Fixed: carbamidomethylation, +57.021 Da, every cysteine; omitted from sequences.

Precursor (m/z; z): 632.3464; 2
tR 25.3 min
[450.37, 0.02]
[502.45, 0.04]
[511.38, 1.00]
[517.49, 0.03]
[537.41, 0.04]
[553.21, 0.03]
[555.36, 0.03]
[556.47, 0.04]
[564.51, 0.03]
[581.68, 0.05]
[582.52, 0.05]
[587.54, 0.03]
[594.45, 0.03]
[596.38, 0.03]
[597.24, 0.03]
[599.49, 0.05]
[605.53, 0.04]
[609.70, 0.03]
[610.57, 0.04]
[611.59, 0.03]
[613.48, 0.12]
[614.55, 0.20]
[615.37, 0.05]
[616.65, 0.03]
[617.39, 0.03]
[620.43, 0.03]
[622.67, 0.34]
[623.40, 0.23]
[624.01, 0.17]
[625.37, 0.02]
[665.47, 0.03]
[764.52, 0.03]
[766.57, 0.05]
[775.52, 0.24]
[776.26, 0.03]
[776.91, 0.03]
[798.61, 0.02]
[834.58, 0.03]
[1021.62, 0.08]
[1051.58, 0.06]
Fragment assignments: 450.37 y4; 537.41 y5 +S; 665.47 y6 +Q; 766.57 y7 +T; 1021.62 y10 +PSA; 511.38 y10^2; 599.49 b6; 623.40 prec-H2O^2
Suggested sequence: EIPSATQSPISK(+6)
Assignment confidence: possible
Precursor neutral mass: 1262.678 Da

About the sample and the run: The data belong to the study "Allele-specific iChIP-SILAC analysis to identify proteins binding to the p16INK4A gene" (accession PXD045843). The sample is from Homo sapiens. Sample details: strain: HCT116; material: cells; treatment: anti-FLAG immunoprecipitation (iChIP of p16INK4A locus). Digestion protease: trypsin. Acquired on LTQ Orbitrap Velos with CID. MS2 resolution: low (0.5 m/z tolerance).